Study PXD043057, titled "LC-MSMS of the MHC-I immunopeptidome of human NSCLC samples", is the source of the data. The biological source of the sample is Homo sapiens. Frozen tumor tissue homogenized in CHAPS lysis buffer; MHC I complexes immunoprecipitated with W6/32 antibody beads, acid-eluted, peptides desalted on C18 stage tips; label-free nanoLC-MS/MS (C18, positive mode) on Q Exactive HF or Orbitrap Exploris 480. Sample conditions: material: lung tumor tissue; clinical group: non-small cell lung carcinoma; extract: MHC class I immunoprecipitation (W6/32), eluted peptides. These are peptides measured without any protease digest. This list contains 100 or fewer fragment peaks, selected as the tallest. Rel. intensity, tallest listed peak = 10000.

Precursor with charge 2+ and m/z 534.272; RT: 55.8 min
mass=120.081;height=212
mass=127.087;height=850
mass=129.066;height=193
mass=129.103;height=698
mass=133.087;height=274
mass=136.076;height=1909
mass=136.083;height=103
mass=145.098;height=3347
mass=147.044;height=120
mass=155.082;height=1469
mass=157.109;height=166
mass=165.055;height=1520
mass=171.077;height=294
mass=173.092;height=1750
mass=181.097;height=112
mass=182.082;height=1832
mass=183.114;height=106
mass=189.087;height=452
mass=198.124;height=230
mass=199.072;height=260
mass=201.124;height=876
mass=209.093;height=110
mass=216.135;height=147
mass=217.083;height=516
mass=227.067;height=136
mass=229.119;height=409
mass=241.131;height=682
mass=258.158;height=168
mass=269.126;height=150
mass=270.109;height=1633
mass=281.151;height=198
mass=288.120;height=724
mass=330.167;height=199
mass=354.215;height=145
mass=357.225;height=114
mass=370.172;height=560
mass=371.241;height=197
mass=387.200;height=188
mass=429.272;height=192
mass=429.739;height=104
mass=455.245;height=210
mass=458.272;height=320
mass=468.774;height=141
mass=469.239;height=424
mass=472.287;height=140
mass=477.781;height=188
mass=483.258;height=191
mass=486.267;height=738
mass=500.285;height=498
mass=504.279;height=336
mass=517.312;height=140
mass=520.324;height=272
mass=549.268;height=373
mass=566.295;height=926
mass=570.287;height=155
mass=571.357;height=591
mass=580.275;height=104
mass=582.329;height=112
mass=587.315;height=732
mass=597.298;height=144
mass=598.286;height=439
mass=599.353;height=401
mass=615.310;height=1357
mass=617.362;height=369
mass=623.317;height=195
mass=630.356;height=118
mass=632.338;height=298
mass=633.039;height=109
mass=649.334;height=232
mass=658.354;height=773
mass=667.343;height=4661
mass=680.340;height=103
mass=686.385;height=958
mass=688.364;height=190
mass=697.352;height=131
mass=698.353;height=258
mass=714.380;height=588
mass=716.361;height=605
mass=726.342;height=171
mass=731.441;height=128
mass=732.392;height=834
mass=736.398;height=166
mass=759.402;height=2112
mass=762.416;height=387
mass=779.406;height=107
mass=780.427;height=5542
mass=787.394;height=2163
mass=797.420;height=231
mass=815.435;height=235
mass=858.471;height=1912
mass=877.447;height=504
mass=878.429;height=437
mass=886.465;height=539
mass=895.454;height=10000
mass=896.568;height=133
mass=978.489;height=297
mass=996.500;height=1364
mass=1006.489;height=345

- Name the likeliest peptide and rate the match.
  1) ATDLTREVY [near certain, 99%]

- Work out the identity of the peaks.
  895.454 y7
780.427 y6
667.343 y5
145.098 a2
787.394 b7
759.402 a7
858.471 a8
136.076 Y immonium
182.082 y1
173.092 b2
270.109 b3-H2O
155.082 b2-H2O
996.500 y8
566.295 y4
201.124 int(DL-CO)
658.354 b6
486.267 int(DLTR)
288.120 b3
886.465 b8
217.083 int(TD)
877.447 y7-H2O
500.285 int(LTRE)
189.087 int(TD-CO)
878.429 y7-NH3
229.119 int(DL)
762.416 y6-H2O
549.268 y4-NH3
978.489 y8-H2O
199.072 int(TD-H2O)
649.334 y5-H2O
330.167 int(TDL)
281.151 y2
371.241 int(LTR)
387.200 int(TRE)
258.158 int(TR)
630.356 a6

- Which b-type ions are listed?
  b2, b3, b6, b7 and b8.

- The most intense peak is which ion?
  Peak at m/z 895.454, assigned y7: the last 7 residues (DLTREVY), charge 1+.